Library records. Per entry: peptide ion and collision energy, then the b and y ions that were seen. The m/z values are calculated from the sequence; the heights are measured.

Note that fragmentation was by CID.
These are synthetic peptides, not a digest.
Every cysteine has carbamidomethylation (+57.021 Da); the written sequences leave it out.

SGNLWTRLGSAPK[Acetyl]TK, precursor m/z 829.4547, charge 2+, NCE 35
248.160 / 2 y2
259.104 / 2 b3
372.188 / 3 b4
418.266 / 3 y3
515.319 / 50 y4
550.825 / 2 y10^2
558.267 / 2 b5
572.299 / 2 b11^2
586.356 / 8 y5
643.864 / 8 y11^2
659.315 / 2 b6
673.388 / 7 y6
700.406 / 7 y12^2
705.878 / 2 b13^2
730.409 / 12 y7
756.402 / 4 b14^2
757.428 / 4 y13^2
785.939 / 13 y14^2
815.416 / 12 b7
843.493 / 8 y8
928.500 / 10 b8
985.521 / 12 b9
999.595 / 8 y9
1072.553 / 14 b10
1100.642 / 19 y10
1143.591 / 100 b11
1240.643 / 3 b12
1286.722 / 12 y11
1399.806 / 1 y12
1410.749 / 19 b13
1511.797 / 9 b14

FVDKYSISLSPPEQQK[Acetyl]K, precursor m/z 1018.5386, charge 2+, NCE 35
317.218 / 3 y2
362.171 / 1 b3
445.277 / 4 y3
490.266 / 4 b4
573.336 / 3 y4
648.862 / 2 y11^2
653.329 / 12 b5
667.853 / 1 b12^2
692.378 / 1 y12^2
702.378 / 3 y5
732.374 / 2 b13^2
740.361 / 7 b6
799.431 / 8 y6
837.957 / 11 y14^2
853.445 / 20 b7
860.433 / 2 b15^2
895.470 / 7 y15^2
896.484 / 100 y7
940.477 / 6 b8
945.486 / 5 b16^2
983.516 / 54 y8
1053.562 / 21 b9
1096.600 / 7 y9
1140.594 / 45 b10
1183.632 / 32 y10
1237.646 / 1 b11
1296.716 / 7 y11
1334.699 / 3 b12
1383.748 / 15 y12
1463.742 / 6 b13
1546.811 / 10 y13
1591.800 / 3 b14
1719.859 / 2 b15
1889.964 / 1 b16

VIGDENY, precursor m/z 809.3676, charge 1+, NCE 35
296.124 / 5 y2
385.208 / 8 b4
425.167 / 6 y3
514.251 / 21 b5
540.194 / 6 y4
597.215 / 24 y5
628.294 / 100 b6
710.299 / 15 y6

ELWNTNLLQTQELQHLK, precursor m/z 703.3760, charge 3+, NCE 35
525.314 / 3 y4
619.349 / 6 y10^2
675.891 / 6 y11^2
732.912 / 29 y12^2
783.436 / 68 y13^2
840.457 / 100 y14^2
924.966 / 6 b15^2
933.497 / 84 y15^2

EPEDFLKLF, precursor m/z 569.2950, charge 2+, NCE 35
166.086 / 14 y1
227.103 / 1 b2
279.170 / 37 y2
391.726 / 1 y6^2
407.265 / 100 y3
456.247 / 3 y7^2
486.755 / 2 b8^2
504.774 / 2 y8^2
520.349 / 42 y4
667.418 / 15 y5
731.325 / 2 b6
782.445 / 10 y6
859.420 / 4 b7
911.487 / 3 y7
972.504 / 4 b8